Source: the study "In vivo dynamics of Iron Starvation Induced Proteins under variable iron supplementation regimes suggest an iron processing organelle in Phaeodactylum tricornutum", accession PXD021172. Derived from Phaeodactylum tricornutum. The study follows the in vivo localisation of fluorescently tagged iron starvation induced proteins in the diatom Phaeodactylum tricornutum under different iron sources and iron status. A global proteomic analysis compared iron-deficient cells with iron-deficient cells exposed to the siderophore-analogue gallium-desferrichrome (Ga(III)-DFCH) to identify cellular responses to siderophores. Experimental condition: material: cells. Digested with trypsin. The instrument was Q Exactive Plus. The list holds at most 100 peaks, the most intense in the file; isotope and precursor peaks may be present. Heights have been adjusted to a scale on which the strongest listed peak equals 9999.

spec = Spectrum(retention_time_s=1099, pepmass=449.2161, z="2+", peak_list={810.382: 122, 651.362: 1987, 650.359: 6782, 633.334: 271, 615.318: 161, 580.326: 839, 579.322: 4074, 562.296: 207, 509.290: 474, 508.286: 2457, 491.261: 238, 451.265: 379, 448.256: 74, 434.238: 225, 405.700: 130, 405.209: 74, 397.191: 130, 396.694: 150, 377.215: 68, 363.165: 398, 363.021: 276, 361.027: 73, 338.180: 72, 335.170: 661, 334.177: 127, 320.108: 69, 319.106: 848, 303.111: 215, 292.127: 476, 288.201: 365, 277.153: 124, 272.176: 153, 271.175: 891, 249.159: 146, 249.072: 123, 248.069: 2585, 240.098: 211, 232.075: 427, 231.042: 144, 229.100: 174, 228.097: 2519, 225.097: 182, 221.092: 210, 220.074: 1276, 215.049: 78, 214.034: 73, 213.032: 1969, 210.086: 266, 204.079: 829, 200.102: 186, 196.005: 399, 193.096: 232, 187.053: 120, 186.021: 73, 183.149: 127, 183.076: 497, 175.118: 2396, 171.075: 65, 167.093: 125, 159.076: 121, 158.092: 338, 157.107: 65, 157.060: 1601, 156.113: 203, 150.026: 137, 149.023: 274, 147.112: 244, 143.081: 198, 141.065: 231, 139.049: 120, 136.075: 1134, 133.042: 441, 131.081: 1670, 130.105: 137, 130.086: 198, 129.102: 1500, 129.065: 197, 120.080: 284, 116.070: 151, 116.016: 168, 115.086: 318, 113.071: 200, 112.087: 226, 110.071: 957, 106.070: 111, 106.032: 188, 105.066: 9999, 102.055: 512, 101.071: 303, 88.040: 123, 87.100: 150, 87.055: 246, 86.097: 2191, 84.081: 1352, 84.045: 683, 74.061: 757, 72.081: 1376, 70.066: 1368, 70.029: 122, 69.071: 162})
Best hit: SC(+57.02)AAGYIR 0.99
Calculated monoisotopic mass: 896.4174 Da; Precursor mass error: +0.2 ppm; Intensity explained: 51%; Backbone bonds with an ion: 7 of 7; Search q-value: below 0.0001; Species: Phaeodactylum tricornutum; Precursor neutral mass: 896.418 Da; Residues the ladder does not order: none
What each peak is:
y6 650.36
y5 579.32
b2 248.07
y4 508.29
y1 175.12
immonium L/I 86.10
y6 isotope 651.36
a2 220.07
immonium Y 136.08
y2-NH3 271.18
b3 319.11
y5 isotope 580.33
internal C(+57.02)A-CO 204.08
internal AGY 292.13
y4 isotope 509.29
immonium C(cam) 133.04
internal C(+57.02)A 232.08
internal AAGY 363.17
y3 451.27
y2 288.20
y1-NH3 158.09
internal AA-CO 115.09
internal AG-CO 101.07
y6-NH3 633.33
y4-NH3 491.26
internal GY-CO 193.10
immonium R-NH3 112.09
y3-NH3 434.24
internal C(+57.02)AA 303.11
internal GY 221.09
y5-NH3 562.30
internal AA 143.08
internal AG 129.07
internal AAG 200.10
y2-NH3 isotope 272.18
immonium L/I isotope 87.10
internal YI-CO 249.16
y7++ 405.70
internal GYI 334.18
internal YI 277.15
b2 isotope 249.07
y7 810.38
internal AGYI 405.21
b3 isotope 320.11
y1-H2O 157.11